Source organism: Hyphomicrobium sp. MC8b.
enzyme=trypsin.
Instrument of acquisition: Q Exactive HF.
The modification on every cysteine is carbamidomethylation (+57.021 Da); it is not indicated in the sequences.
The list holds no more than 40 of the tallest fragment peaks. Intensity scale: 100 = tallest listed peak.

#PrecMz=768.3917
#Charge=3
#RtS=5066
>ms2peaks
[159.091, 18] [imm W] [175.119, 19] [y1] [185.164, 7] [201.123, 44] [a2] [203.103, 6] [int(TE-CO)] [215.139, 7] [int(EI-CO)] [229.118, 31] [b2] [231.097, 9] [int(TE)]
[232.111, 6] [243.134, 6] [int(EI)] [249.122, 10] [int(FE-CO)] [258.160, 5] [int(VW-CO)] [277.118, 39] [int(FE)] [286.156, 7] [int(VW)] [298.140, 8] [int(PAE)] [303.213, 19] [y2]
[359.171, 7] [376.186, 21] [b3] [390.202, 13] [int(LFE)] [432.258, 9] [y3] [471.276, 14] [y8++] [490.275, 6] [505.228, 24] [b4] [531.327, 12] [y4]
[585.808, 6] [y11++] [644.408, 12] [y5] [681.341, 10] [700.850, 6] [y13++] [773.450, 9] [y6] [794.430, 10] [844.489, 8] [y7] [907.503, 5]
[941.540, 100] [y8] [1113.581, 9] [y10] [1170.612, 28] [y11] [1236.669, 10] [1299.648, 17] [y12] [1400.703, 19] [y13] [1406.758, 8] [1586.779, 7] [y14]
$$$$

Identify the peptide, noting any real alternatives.
1) DLFEIVWTEGGDPAEIVEKR	0.99

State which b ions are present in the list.
b2, b3 and b4.

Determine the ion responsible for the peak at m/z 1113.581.
The peak at m/z 1113.581 comes from y10, that is, the last 10 residues (GDPAEIVEKR), charge 1+.

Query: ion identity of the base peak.
m/z 941.540 is identified as y8, representing the last 8 residues (PAEIVEKR), charge 1+.

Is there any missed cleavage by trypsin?
missed=1; after K19.